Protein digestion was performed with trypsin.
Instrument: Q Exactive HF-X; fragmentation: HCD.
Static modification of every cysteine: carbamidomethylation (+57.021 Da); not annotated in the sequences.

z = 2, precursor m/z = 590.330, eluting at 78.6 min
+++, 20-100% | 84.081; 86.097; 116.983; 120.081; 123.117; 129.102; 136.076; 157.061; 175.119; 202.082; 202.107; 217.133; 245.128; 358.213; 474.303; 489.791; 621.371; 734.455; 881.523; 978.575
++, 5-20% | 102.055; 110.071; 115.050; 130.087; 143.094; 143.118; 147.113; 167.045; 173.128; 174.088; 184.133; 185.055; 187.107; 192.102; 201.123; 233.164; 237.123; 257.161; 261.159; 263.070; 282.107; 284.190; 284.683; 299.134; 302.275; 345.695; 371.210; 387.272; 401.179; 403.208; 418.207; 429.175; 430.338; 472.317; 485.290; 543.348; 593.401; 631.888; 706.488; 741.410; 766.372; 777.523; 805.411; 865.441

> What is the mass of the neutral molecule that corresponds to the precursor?
Taking the proton mass 1.00728 off the m/z and then multiplying by 2 gives 1178.645 Da.

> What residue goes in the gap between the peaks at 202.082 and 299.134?
Observed 97.052, residue mass 97.053, matched to proline (P).

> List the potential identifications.
SNPFLFSIVR
Certainty: confident

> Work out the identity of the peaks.
ion	m/z
imm(L/I)	86.097
imm(F)	120.081
internal-SI-CO	173.128
a(2)	174.088
y(1)	175.119
b(2)-NH3	185.055
internal-SI	201.123
b(2)	202.082
internal-PF-CO	217.133
internal-FL-CO	233.164
internal-PF	245.128
y(2)-NH3	257.161
internal-FL	261.159
b(3)-NH3	282.107
b(3)	299.134
internal-PFL	358.213
y(3)	387.272
b(4)-NH3	429.175
y(4)	474.303
y(8) 2+	489.791
y(5)	621.371
y(6)	734.455
y(7)	881.523
y(8)	978.575

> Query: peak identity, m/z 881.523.
For m/z 881.523, the assignment is y(7): the last 7 residues (FLFSIVR), charge 1+.

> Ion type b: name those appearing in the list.
b2 and b3.

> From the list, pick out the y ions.
y1, y3, y4, y5, y6, y7 and y8.